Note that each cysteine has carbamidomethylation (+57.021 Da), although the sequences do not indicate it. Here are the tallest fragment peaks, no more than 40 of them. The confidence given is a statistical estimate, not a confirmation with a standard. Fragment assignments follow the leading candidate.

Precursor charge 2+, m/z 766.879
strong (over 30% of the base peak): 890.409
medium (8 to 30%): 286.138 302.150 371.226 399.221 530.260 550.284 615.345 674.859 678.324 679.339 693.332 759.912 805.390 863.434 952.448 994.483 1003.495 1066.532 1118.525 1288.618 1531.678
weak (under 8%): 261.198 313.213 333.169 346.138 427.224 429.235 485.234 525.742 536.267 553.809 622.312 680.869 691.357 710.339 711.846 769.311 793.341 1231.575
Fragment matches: 286.138 is internal GLD | 302.150 is b3 | 399.221 is internal GLDL | 427.224 is y4 | 530.260 is b5 | 678.324 is y7 | 710.339 is y14^2 | 793.341 is y8 | 890.409 is y9 | 1003.495 is y10 | 1118.525 is y11 | 1231.575 is y12 | 1288.618 is y13
Candidate: IMGLDLPDGGHLTHG
ID confidence: 0.99
Modified residues: none; Molecular formula: C66H105N19O21S; Matched intensity: 54%; Bonds covered: 9 of 14; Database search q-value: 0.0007; Neutral mass: 1531.743 Da; Specificity: one end was not made by the enzyme; Order taken from the database: G9-H11, L12-G15

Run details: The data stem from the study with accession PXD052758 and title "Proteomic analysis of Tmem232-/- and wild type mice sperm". The sample was obtained from Mus musculus. Recorded for this sample: material: sperm from caudal epididymis; time: 8 weeks old; multiplexed genotypes: Tmem232 knockout and wild type. Protease used: trypsin. The data come from timsTOF Pro. Fragment peaks have been charge-reduced to 1+ wherever their charge could be determined.